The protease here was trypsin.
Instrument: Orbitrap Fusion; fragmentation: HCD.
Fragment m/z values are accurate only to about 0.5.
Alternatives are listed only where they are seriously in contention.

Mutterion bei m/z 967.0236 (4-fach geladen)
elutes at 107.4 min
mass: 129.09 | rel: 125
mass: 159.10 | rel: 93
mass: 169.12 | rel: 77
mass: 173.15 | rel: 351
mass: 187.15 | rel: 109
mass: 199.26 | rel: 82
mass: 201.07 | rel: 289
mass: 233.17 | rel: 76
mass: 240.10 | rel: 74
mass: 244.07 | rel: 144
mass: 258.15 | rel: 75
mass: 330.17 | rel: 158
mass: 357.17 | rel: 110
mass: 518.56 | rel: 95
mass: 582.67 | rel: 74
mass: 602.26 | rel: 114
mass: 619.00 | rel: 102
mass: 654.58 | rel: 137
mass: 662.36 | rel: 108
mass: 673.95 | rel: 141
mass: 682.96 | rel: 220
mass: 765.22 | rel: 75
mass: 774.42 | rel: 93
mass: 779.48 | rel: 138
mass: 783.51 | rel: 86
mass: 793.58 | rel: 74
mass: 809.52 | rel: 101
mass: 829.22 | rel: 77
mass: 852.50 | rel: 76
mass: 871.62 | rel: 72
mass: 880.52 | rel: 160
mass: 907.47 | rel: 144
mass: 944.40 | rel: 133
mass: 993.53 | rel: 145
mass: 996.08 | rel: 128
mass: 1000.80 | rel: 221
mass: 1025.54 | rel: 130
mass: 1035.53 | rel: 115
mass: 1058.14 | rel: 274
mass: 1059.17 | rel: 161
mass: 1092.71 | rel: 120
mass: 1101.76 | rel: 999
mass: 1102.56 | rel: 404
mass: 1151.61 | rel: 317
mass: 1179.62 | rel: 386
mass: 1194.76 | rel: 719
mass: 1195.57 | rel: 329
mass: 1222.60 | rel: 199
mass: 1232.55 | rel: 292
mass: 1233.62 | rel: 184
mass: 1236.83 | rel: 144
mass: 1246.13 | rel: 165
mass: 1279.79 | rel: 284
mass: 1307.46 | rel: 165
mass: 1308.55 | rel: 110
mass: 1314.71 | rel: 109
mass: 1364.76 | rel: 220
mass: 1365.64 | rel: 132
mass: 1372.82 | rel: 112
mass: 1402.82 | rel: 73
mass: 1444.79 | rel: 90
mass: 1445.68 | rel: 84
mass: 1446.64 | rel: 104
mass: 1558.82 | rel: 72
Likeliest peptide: SIEPLK[+42.0470]VALQDAGLSVSDIDDVILVGGQTRMPMVQK, 80%; else another sequence or form, 20%
Explained peaks: y1-18 = 129.09; a2 = 173.15; b2 = 201.07; y2-17 = 258.15; b3 = 330.17; y3-17 = 357.17; y5 = 602.26; b11^2 = 619.00; b12^2 = 654.58; b13^2 = 682.96; y14^2 = 779.48; b7 = 809.52; y15^2 = 829.22; a8 = 852.50; b8 = 880.52; b9 = 993.53; y28^3 = 996.08; y18^2 = 1000.80; y19^2 = 1058.14; y20-18^2 = 1092.71; y20^2 = 1101.76; y33^3 = 1179.62; y22^2 = 1194.76; y34^3 = 1222.60; y11 = 1232.55; y11 isotope = 1233.62; b11 = 1236.83; y24^2 = 1279.79; b13 = 1364.76; b13 isotope = 1365.64; y26^2 = 1372.82; y13 = 1444.79; y13 isotope = 1445.68